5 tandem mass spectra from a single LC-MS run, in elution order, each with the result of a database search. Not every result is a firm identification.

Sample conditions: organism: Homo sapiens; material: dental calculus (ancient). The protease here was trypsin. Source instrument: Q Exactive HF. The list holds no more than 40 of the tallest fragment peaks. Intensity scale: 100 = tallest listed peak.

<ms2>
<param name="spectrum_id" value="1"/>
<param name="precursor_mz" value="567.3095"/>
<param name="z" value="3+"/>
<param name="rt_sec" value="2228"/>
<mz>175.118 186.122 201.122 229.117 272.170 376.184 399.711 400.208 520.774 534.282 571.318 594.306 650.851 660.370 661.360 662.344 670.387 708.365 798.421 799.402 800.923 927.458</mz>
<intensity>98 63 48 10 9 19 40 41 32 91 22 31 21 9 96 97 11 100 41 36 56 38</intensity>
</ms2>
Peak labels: 175.118 (y1), 186.122 (int. GK), 201.122 (int. DL-CO), 229.117 (int. DL), 376.184 (int. DLF), 400.208 (y7²⁺), 520.774 (y9²⁺), 534.282 (y14³⁺), 594.306 (y10²⁺), 650.851 (y11²⁺), 660.370 (b6), 662.344 (y6), 708.365 (y12²⁺), 799.402 (y7), 800.923 (y14²⁺), 927.458 (y8)
Match: VGKDLFIQHGLTTN[+0.9840]R
ID confidence: moderate
Other contenders: VGKDLFIQ[+0.9840]HGLTTNR (very low)
The peaks do not settle the modification site.

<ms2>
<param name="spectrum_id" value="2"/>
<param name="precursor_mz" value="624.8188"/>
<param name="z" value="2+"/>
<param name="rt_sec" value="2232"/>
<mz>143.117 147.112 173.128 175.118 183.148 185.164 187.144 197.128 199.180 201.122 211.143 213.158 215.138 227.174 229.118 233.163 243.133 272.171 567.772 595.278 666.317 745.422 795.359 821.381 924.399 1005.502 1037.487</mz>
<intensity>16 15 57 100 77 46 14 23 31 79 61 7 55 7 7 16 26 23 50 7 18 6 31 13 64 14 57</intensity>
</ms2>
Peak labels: 175.118 (y1), 183.148 (a2), 211.143 (b2), 215.138 (int. LE-CO), 243.133 (int. LE), 567.772 (y10²⁺), 595.278 (y5), 666.317 (y6), 795.359 (y7), 924.399 (y8), 1037.487 (y9)
Match: IPLEEAAEGYR picked at isotope +1
ID confidence: very high
Bond coverage: 7 of 10; Order not fixed by the main ion series: A7-Y10

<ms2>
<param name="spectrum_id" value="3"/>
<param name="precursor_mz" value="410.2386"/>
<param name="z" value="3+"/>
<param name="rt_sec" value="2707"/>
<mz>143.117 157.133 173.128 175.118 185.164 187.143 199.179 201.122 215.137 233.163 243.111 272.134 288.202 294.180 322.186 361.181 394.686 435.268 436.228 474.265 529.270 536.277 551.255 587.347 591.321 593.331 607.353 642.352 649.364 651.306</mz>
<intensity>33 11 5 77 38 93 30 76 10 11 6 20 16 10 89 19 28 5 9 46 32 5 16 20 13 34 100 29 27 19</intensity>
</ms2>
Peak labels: 175.118 (y1), 272.134 (b2), 294.180 (y5²⁺), 361.181 (y3), 474.265 (y4), 529.270 (b5), 587.347 (y5), 642.352 (b6)
Match: RDASVLLLAN[+0.9840]R
ID confidence: very high
Bond coverage: 6 of 10; Order not fixed by the main ion series: R1-D2, A3-V5, A9-N10

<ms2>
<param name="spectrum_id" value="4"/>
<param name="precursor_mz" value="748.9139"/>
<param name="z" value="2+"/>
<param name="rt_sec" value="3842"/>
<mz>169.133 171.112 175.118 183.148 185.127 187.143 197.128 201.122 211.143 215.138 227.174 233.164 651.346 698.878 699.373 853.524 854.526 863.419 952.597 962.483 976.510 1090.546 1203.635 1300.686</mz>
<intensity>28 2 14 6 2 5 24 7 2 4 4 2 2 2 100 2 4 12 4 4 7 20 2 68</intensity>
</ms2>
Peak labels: 169.133 (a2), 171.112 (int. LG), 183.148 (int. PL-CO), 197.128 (b2), 211.143 (int. PL), 699.373 (y13²⁺), 863.419 (y7), 962.483 (y8), 1090.546 (y10), 1203.635 (y11), 1300.686 (y12)
Match: VPPLGAVFLRPSQ[+0.9840]D
ID confidence: moderate

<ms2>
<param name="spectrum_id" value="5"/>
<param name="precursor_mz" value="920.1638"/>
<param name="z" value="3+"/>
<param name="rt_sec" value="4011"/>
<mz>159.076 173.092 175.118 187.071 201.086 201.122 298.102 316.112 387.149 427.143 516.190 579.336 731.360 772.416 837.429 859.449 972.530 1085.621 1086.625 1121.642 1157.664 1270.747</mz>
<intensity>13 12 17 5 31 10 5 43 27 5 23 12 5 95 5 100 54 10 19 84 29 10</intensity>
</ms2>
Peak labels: no ion series assigned
Match: no confident match